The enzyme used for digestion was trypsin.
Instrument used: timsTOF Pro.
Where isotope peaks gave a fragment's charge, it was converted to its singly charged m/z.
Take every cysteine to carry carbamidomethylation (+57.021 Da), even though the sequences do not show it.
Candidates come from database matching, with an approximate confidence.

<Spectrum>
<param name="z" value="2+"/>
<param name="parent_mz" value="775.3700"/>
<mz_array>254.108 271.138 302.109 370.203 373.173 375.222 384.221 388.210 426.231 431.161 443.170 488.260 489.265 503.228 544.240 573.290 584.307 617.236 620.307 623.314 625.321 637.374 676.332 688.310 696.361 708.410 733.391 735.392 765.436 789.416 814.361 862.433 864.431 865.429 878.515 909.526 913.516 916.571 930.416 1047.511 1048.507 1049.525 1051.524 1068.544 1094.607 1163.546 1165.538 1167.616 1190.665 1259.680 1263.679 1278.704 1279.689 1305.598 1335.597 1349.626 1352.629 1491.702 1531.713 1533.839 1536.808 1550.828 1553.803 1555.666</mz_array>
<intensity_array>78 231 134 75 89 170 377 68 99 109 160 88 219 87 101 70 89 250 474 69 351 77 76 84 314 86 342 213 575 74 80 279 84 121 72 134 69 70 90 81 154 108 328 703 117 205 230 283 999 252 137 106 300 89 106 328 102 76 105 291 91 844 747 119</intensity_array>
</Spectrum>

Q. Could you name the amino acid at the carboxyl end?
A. Lysine, K.

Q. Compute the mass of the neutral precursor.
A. 1548.725 Da = 2 × (m/z − 1.00728).

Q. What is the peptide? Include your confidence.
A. TVWDWELMNDIK, high, 99%

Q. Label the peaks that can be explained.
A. y3 = 375.22; y4 = 489.27; y5 = 620.31; b5 = 688.31; y6 = 733.39; y7 = 862.43; y8 = 1048.51; y9 = 1163.55; y10 = 1349.63

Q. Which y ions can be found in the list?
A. y3, y4, y5, y6, y7, y8, y9 and y10.

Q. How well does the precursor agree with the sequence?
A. Calculated m/z 775.3714 implies an error of -1.8 ppm.

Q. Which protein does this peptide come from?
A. Endoplasmin (HSP90B1, P14625), residues 329 to 340.

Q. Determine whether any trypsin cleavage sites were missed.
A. The peptide contains none.